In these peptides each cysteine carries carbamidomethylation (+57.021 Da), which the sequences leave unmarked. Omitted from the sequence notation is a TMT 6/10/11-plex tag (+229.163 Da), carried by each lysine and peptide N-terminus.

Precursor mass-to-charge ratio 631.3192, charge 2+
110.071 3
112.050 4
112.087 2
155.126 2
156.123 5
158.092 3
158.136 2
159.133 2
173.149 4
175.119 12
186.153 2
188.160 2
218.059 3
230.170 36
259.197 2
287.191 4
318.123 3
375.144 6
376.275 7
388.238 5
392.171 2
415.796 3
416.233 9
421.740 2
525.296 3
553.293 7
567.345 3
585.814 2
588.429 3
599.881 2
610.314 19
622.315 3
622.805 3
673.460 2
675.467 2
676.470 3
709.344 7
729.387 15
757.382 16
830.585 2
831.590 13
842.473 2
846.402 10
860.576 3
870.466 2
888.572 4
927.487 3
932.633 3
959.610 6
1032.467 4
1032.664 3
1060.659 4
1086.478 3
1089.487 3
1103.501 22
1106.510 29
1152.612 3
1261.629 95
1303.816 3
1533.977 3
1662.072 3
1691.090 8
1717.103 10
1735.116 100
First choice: GEHGFIGCR
Reliability: 99%
Mods: only the fixed ones
Mass error: +0.2 ppm
Matched intensity: 49%
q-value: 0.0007
Organism: Homo sapiens
Measured neutral mass: 1260.624 Da
Labelled peaks: {"imm. H": 110.071, "imm. R-NH3": 112.087, "y1-NH3": 158.092, "y1": 175.119, "whole tag": 230.170, "a1": 259.197, "b1": 287.191, "y2-NH3": 318.123, "y3-NH3": 375.144, "a2": 388.238, "y3": 392.171, "b2": 416.233, "a3": 525.296, "b3": 553.293, "b4": 610.314, "p-H2O^2": 622.315, "p-NH3^2": 622.805, "y6": 709.344, "a5": 729.387, "b5": 757.382, "a6": 842.473, "y7": 846.402, "b6": 870.466, "b7": 927.487, "p": 1261.629}

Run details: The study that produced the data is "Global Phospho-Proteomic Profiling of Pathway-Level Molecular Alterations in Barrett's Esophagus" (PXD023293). Origin (species): Homo sapiens. The sample was digested using trypsin. Tandem mass spectra were obtained on Q Exactive HF-X. These are deconvoluted peaks, so an ion of higher charge, the precursor included, can appear at its 1+ m/z.